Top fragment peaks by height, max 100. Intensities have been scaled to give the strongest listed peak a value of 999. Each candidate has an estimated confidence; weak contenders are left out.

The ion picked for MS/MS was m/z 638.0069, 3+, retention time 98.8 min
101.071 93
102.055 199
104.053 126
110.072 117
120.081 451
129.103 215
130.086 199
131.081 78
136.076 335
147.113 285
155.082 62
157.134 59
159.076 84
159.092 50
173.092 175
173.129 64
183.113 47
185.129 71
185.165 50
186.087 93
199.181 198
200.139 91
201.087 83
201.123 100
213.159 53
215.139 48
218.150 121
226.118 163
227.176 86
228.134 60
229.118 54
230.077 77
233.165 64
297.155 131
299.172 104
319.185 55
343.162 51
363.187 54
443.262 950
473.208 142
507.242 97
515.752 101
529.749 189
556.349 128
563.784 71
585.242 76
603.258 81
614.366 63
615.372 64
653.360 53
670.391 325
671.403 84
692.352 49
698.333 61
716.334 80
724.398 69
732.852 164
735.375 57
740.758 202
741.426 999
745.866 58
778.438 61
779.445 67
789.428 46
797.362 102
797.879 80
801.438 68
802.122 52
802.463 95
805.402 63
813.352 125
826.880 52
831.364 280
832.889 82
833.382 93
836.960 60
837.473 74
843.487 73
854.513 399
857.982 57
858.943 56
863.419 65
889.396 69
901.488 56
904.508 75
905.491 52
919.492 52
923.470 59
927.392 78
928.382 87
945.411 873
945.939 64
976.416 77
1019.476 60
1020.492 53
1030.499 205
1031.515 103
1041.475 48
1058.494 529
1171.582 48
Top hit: EDRMALDNLLANLPQAK
Est. probability: 99%
Lower-ranked matches: none
Chemical formula: C81H138N24O27S | Theoretical neutral mass: 1910.9884 Da | Share of listed intensity explained: 64% | Cleavages seen: 11 of 16 | From protein: GTPase-activating protein and VPS9 domain-containing protein 1 (Gapvd1, Q6PAR5) | Protein positions: 432-448 | Neutral mass: 1910.999 Da | Residues whose order the peaks leave open: E1-A5, P14-Q15
Peak identities:
| m/z | ion |
|---|---|
| 101.071 | immonium Q |
| 102.055 | a1 |
| 104.053 | immonium M |
| 129.103 | y1-H2O |
| 130.086 | y1-NH3 |
| 147.113 | y1 |
| 157.134 | AL-CO internal |
| 185.129 | AL internal |
| 186.087 | AN internal |
| 199.181 | LL-CO internal |
| 200.139 | y2-H2O |
| 201.123 | y2-NH3 |
| 218.150 | y2 |
| 226.118 | PQ internal |
| 227.176 | LL internal |
| 228.134 | NL internal |
| 229.118 | LD internal |
| 230.077 | DN internal |
| 297.155 | PQA internal |
| 299.172 | LAN internal |
| 343.162 | LDN internal |
| 443.262 | y4 |
| 473.208 | b8 2+ |
| 529.749 | b9 2+ |
| 556.349 | y5 |
| 585.242 | b5-H2O |
| 603.258 | b5 |
| 653.360 | y6-NH3 |
| 670.391 | y6 |
| 698.333 | b6-H2O |
| 716.334 | b6 |
| 724.398 | y7-NH3 |
| 735.375 | b13 2+ |
| 741.426 | y7 |
| 813.352 | b7-H2O |
| 831.364 | b7 |
| 854.513 | y8 |
| 927.392 | b8-H2O |
| 928.382 | b8-NH3 |
| 945.411 | b8 |
| 1030.499 | a9 |
| 1041.475 | b9-NH3 |
| 1058.494 | b9 |
| 1171.582 | b10 |

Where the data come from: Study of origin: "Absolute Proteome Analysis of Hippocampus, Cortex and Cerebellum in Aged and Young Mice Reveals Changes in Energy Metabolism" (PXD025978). The biological source of the sample is Mus musculus. Sample details: strain: C57BL/10J; extract: SDS lysate, MED FASP LysC and trypsin digest. Digest: trypsin. Instrument: Q Exactive HF, HCD.